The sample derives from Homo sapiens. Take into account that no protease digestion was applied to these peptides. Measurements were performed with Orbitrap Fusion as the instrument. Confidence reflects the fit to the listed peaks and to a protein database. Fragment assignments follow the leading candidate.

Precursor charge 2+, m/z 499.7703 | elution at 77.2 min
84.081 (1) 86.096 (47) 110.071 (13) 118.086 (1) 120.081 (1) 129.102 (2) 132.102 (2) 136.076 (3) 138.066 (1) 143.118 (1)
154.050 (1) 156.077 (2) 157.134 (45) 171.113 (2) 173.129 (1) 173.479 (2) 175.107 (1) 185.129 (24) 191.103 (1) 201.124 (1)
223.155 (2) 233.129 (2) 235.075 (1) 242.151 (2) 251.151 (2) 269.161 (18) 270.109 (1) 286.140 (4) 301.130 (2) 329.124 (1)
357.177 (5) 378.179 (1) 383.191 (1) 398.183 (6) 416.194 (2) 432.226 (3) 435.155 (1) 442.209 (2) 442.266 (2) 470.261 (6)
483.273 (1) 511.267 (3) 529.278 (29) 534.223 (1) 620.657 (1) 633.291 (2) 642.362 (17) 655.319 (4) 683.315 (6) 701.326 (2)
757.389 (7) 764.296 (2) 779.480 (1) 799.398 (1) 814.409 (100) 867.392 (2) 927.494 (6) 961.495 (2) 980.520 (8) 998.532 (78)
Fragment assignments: 814.41 -> y7 | 998.53 -> parent | 86.10 -> imm. L/I | 157.13 -> a2 | 529.28 -> y4 | 185.13 -> b2 | 269.16 -> y2 | 642.36 -> y5 | 110.07 -> imm. H | 757.39 -> y6 | 398.18 -> internal PYH | 470.26 -> b5 | 927.49 -> y8 | 357.18 -> b4 | 286.14 -> internal LGD | 136.08 -> imm. Y | 511.27 -> y4-18 | 432.23 -> y3 | 301.13 -> internal YH | 251.15 -> y2-18 | 132.10 -> y1 | 242.15 -> b3 | 442.27 -> a5 | 171.11 -> internal LG | 143.12 -> internal LG-28 | 383.19 -> internal GDLP
Candidate sequences:
1. ALGDLPYHL (prob. 0.99)
Chemical formula: C47H71N11O13; Theoretical neutral mass: 997.5233 Da; Mass error: +2.8 ppm; Matched intensity: 87%; Cleavages seen: 8 of 8; Protein: Telomerase protein component 1 (TEP1, Q99973); Position in protein: 1541-1549; Order not fixed by the main ion series: none